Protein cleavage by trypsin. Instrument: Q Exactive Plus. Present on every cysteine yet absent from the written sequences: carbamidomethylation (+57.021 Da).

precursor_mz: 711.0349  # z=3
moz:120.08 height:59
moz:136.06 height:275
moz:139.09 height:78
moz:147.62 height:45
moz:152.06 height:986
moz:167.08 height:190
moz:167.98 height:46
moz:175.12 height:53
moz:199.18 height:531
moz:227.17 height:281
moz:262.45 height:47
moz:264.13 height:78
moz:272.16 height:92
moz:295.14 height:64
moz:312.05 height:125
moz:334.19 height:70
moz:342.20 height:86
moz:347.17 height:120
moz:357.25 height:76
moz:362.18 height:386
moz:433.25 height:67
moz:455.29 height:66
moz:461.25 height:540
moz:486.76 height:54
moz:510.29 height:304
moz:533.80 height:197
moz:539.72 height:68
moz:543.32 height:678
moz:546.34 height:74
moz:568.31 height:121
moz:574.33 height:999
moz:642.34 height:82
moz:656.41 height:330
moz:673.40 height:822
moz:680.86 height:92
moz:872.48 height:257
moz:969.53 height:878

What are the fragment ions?
175.12 y1 | 543.32 y5 | 272.16 y5++ | 656.41 y6 | 872.48 y8 | 969.53 y9 | 533.80 y10++ | 362.18 b3 | 461.25 b4 | 574.33 b5 | 673.40 b6 | 568.31 y11-H3PO4++ | 680.86 y13-H3PO4++ | 334.19 a3 | 433.25 a4 | 546.34 a5

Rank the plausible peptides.
[Gln->pyro-Glu]-QLHVLVPQS[Phospho]PPTDLPGLTR
Certainty: confident, 99%

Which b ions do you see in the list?
b3, b4, b5 and b6.

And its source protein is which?
Mediator of RNA polymerase II transcription subunit 26 (MED26, O95402), residues 527 to 545.

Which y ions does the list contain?
y1, y5, y6, y8, y9 and y10.

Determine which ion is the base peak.
m/z 574.33 is due to b5, that is, the first 5 residues (QLHVL), charge 1+.